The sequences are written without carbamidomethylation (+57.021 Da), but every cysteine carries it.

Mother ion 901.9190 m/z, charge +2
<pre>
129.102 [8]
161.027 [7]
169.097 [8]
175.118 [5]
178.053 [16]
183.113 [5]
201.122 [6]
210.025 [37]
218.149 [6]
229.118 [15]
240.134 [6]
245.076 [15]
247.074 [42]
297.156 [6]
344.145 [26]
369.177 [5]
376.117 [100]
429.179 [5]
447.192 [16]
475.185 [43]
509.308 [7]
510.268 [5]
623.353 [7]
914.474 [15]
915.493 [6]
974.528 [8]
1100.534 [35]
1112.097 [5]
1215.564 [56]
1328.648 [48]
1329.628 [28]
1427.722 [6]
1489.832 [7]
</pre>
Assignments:
y1-H2O	129.102
y2-NH3	201.122
y2	218.149
internal EV	229.118
internal DE	245.076
b2	247.074
internal DEV	344.145
b3	376.117
a4	447.192
b4	475.185
y4	509.308
y5	623.353
y7	914.474
y9	1100.534
y10	1215.564
y11	1328.648
y12	1427.722
Top hit: MDEVIDGEYQNYKAK, high, 99%
Error: +2.3 ppm
Matched intensity: 74%
Backbone bonds with an ion: 9 of 14
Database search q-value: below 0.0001
Species: Pseudomonas aeruginosa
Measured neutral mass: 1801.823 Da
Order not shown by the fragments: M1-D2, G7-E8, Y9-Q10, Y12-K13, A14-K15

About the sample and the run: organism=Pseudomonas aeruginosa PAO1. The study asks how Pseudomonas aeruginosa changes its proteome when it senses siderophores made by other microbes (xenosiderophores). PAO1 was grown under iron starvation with or without different xenosiderophores, and cell lysates were analysed by shotgun proteomics in biological triplicates. The sample: strain: PAO1; material: cell lysate; medium: iron-starvation medium. For digestion, trypsin was used. Spectra were acquired on Q Exactive.